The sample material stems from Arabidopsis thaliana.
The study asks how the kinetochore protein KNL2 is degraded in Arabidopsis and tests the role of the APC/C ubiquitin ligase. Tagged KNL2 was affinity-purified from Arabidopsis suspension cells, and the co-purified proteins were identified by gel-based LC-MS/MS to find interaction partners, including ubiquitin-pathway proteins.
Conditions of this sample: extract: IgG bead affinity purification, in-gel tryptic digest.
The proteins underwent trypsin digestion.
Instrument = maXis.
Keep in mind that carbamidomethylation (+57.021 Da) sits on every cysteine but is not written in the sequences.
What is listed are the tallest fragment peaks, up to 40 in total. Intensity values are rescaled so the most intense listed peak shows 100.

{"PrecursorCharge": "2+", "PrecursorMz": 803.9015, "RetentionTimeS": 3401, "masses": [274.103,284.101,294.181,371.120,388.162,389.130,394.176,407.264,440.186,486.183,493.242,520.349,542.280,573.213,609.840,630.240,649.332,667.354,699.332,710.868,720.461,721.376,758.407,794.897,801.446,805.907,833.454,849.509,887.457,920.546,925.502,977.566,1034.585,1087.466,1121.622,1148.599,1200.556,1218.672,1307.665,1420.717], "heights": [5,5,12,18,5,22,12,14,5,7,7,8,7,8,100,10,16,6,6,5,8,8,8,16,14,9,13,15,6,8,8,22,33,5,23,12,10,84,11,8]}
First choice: GESDPSGGAESLLLFK
Confidence in the match: 99%
Modifications: none; Chemical formula: C70H111N17O26; Theoretical neutral mass: 1605.7886 Da; Precursor mass error: -0.1 ppm; Explained intensity: 73%; Backbone bonds with an ion: 12 of 15; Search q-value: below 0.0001; Precursor neutral mass: 1605.788 Da; Order taken from the database: G1-E2, S11-L12, F15-K16
Assigned peaks:
m/z 274.103: b3
m/z 294.181: y2
m/z 371.120: b4-H2O
m/z 389.130: b4
m/z 407.264: y3
m/z 486.183: b5
m/z 520.349: y4
m/z 573.213: b6
m/z 609.840: y12++
m/z 630.240: b7
m/z 667.354: y13++
m/z 710.868: y14++
m/z 720.461: y6
m/z 794.897: prec-H2O++
m/z 849.509: y7
m/z 920.546: y8
m/z 977.566: y9
m/z 1034.585: y10
m/z 1087.466: b12
m/z 1121.622: y11
m/z 1218.672: y12
m/z 1420.717: y14